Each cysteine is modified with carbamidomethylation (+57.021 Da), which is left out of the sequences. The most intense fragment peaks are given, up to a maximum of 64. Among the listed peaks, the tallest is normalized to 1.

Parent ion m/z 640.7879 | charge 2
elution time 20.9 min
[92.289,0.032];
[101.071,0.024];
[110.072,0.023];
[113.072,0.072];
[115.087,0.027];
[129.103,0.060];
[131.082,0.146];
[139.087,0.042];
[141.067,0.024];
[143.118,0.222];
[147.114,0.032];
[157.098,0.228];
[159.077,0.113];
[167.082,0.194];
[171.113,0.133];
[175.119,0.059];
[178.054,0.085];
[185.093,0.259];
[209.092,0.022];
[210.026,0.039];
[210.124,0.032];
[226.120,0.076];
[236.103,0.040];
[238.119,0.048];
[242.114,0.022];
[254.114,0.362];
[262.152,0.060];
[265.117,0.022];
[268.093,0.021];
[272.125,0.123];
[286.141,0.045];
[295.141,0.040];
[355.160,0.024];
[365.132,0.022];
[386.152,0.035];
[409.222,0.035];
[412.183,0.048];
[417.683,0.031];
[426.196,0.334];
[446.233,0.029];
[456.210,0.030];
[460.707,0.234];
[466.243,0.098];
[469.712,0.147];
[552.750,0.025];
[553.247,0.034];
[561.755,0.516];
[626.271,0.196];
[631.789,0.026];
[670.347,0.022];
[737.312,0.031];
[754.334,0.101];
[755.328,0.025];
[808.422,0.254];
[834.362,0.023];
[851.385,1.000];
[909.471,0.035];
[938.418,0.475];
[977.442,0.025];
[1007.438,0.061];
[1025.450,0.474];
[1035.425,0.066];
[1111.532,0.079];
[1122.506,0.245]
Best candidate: GTPSSPQCGFSR 99%
Chemical formula: C52H81N17O19S
Precursor error: -0.2 ppm
Explained intensity: 79%
Stretches of unproven order: G1-T2
Annotation: 101.071: imm(Q), 131.082: a2, 141.067: b2-H2O, 157.098: internal-PS-CO, 159.077: b2, 167.082: internal-PS-H2O, 175.119: y1, 185.093: internal-PS, 226.120: internal-PQ, 238.119: b3-H2O, 254.114: internal-PSS-H2O, 262.152: y2, 272.125: internal-PSS, 365.132: internal-CGF, 386.152: internal-PQC, 409.222: y3, 412.183: b5-H2O, 417.683: y7-NH3^2+, 426.196: y7^2+, 460.707: y8-H2O^2+, 466.243: y4, 469.712: y8^2+, 552.750: y10-H2O^2+, 553.247: y10-NH3^2+, 561.755: y10^2+, 626.271: y5, 631.789: precursor-H2O^2+, 737.312: y6-NH3, 754.334: y6, 834.362: y7-NH3, 851.385: y7, 938.418: y8, 1007.438: y9-H2O, 1025.450: y9, 1122.506: y10
Probable co-eluting peptide: AVDSTPATQYTK [z=2] - 147.114: y1, 171.113: b2, 286.141: b3, 808.422: y7, 909.471: y8, 1111.532: y10

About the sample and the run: Sample species: Fusarium graminearum. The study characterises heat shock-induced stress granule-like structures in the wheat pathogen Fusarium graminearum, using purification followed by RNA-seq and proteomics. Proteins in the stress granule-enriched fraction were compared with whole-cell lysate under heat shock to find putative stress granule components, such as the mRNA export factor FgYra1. Recorded for this sample: extract: stress granule-enriched fraction. The enzyme used for digestion was trypsin. The measurements were made on Q Exactive.